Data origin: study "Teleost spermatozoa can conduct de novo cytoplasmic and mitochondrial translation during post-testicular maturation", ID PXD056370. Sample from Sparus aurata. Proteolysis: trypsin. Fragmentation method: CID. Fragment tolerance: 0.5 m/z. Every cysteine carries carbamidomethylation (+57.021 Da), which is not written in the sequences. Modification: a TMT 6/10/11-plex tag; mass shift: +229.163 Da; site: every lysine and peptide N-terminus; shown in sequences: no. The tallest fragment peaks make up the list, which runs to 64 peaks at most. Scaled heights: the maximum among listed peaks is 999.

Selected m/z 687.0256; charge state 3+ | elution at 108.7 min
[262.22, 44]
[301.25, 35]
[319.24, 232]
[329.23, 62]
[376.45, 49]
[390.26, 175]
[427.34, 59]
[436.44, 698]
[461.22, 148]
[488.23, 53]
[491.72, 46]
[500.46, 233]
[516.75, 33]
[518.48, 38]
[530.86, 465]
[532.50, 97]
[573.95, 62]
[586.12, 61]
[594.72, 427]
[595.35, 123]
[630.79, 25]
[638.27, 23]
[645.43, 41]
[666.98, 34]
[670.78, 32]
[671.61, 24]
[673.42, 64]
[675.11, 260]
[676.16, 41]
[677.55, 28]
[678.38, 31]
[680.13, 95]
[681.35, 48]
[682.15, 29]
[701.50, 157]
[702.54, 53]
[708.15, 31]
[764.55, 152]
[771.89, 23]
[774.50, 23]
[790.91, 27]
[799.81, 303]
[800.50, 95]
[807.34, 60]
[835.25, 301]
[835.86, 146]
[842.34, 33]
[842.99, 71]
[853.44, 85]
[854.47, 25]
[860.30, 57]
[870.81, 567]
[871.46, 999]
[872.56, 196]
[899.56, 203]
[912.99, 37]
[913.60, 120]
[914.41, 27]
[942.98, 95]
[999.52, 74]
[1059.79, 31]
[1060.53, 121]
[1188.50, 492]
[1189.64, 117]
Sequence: VIGSDPDFQPELAAAGSR
ID confidence: 0.99
Modifications: only the fixed ones
Elemental formula: C87[13C]4H144N23[15N]O30
Error: -1.7 ppm
Bonds covered: 13 of 17
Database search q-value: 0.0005
From protein: Thioredoxin-like 1 (TXNL1, A0A671V7N9)
Location: 6-23
Taxon: Sparus aurata
Order taken from the database: I2-D5, P6-D7
Peak assignments: 871.46: y9 | 436.44: y9^2 | 870.81: b15^2 | 1188.50: b9 | 530.86: b8^2 | 594.72: b9^2 | 799.81: b13^2 | 835.25: b14^2 | 500.46: y10^2 | 319.24: y3 | 899.56: b16^2 | 872.56: y9 iso1 | 390.26: y4 | 701.50: b5 | 764.55: b12^2 | 461.22: y5 | 1060.53: b8 | 913.60: b7 | 1189.64: b9 iso1 | 532.50: y6 | 942.98: b17^2 | 680.13: y13^2 | 853.44: y9-H2O | 999.52: y10 | 573.95: y11^2 | 329.23: b1 | 702.54: b5 iso1 | 262.22: y2 | 645.43: y7 | 708.15: b11^2 | 914.41: b7 iso1 | 854.47: y9-H2O iso1 | 774.50: y8